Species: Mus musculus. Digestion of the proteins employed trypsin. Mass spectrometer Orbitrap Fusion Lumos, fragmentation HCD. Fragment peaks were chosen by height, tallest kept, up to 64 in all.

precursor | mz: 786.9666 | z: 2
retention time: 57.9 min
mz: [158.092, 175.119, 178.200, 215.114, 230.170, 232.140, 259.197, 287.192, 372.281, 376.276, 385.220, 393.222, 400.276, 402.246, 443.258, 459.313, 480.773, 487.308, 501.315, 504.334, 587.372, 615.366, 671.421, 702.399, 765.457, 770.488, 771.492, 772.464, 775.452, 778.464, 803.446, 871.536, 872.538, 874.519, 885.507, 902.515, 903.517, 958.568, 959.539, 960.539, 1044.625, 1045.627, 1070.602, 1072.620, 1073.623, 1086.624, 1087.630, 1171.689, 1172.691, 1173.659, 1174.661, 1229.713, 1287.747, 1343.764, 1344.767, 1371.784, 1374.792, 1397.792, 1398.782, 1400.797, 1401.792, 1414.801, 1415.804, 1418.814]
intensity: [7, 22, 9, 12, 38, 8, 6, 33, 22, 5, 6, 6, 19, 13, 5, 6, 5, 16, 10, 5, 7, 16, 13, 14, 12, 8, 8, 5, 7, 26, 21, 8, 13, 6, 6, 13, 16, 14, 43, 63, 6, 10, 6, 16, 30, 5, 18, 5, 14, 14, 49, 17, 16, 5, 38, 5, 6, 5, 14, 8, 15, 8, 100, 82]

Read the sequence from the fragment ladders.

For the precursor at m/z 786.9666 in charge state 2+, the neutral mass is 1571.919 Da.

y series, reading in from the C-terminus, initial value water plus a proton (19.018):
y1 175.119: +156.101 = R
y2 232.140: +57.021 = G
y4 402.246: +170.106 = a gap (could be A + V, or G + L/I, in either order)
y5 501.315: +99.069 = V
y7 671.421: +170.106 = a gap (could be A + V, or G + L/I, in either order)
y8 770.488: +99.067 = V
y9 871.536: +101.048 = T
y10 958.568: +87.032 = S
y11 1086.624: +128.056 = Q
y12 1173.659: +87.035 = S
MH+ - last y ion: 399.27 = a gap (could be A + V, or G + L/I, after taking off the terminal +229.16, in either order)

b series, reading in from the N-terminus, initial value a proton (1.007):
b1 287.192: +286.185 = G with the terminal +229.16
b2 400.276: +113.084 = L/I
b3 487.308: +87.032 = S
b4 615.366: +128.058 = Q
b5 702.399: +87.033 = S
b6 803.446: +101.047 = T
b7 902.515: +99.069 = V
b8 959.539: +57.024 = G
b9 1072.620: +113.081 = L/I
b10 1171.689: +99.069 = V

So far the sequence reads [+229.1629]-GLSQSTVGLV<gap 170.106>GR, with masses in place of the unread parts. L is written for L/I.

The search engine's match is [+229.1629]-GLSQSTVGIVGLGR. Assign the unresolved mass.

GL weighs 170.106, for the gap of 170.106.
The peptide's calculated mass is 1571.920 Da.

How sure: high, 99%
Identified fragments: 158.092 y1-NH3, 175.119 y1, 215.114 y2-NH3, 230.170 tag ion, 232.140 y2, 259.197 a1, 287.192 b1, 372.281 a2, 385.220 y4-NH3, 400.276 b2, 402.246 y4, 459.313 a3, 487.308 b3, 501.315 y5, 587.372 a4, 615.366 b4, 671.421 y7, 702.399 b5, 770.488 y8, 775.452 a6, 803.446 b6, 871.536 y9, 874.519 a7, 902.515 b7, 958.568 y10, 959.539 b8, 1044.625 a9, 1072.620 b9, 1086.624 y11, 1171.689 b10, 1173.659 y12